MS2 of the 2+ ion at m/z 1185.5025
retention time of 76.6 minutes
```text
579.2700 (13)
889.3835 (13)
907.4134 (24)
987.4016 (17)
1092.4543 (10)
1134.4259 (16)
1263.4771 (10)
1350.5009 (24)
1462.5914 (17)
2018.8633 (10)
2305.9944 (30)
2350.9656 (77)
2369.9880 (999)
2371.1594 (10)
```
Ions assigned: 579.2700 b5+, 907.4134 b8+, 987.4016 y9+, 1134.4259 y10+, 1263.4771 y11+, 1350.5009 y12+, 2018.8633 y18+, 2369.9880 p+
Call: TSYNLNDVLSEM[Oxidation]GMTDM[Oxidation]FGGR, tentative / TSYNLNDVLSEM[Oxidation]GM[Oxidation]TDMFGGR, tentative
The fragments leave the site open.
Neutral mass: 2368.990 Da

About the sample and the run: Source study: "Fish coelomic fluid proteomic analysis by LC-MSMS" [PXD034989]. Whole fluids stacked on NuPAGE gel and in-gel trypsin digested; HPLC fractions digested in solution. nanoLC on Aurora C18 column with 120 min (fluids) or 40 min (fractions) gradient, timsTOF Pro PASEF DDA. Enzyme: trypsin. MS instrument: timsTOF Pro.